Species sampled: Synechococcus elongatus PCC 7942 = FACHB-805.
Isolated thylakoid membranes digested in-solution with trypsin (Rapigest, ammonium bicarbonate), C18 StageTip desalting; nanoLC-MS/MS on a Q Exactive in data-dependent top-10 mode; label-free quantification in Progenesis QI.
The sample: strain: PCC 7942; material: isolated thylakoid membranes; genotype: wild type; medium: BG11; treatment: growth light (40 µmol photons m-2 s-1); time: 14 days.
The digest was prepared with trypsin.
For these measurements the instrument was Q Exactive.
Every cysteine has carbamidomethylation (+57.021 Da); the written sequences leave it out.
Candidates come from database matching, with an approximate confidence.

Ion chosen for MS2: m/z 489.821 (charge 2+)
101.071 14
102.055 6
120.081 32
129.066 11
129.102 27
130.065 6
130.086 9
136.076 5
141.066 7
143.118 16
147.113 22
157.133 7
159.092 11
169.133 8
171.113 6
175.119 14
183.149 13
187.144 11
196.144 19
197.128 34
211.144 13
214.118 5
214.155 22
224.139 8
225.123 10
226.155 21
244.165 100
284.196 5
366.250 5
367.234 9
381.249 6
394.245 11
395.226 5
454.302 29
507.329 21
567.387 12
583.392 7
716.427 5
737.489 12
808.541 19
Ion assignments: 147.113 (y(1)) | 244.165 (y(2)) | 454.302 (y(4)) | 567.387 (y(5)) | 284.196 (y(5)++) | 737.489 (y(7)) | 129.102 (y(1)-H2O) | 130.086 (y(1)-NH3) | 226.155 (y(2)-H2O) | 224.139 (b(2)-H2O) | 225.123 (b(2)-NH3) | 394.245 (b(4)-H2O) | 395.226 (b(4)-NH3) | 507.329 (b(5)-H2O) | 101.071 (a(1)) | 214.155 (a(2)) | 143.118 (internal LG-CO) | 171.113 (internal LG) | 183.149 (internal LP-CO) | 211.144 (internal LP) | 381.249 (internal GLLP)
Match: QLGLLPLPK
Est. probability: 0.99
Could also be: none
Modified residues: none
Elemental formula: C47H83N11O11
Theoretical neutral mass: 977.6274 Da
Explained intensity: 63%
Bond coverage: 5 of 8
Protein: DUF3352 domain-containing protein (Synpcc7942_0687, Q31QF0)
Residues: 483-491
Stretches of unproven order: Q1-L2, G3-L4, P6-L7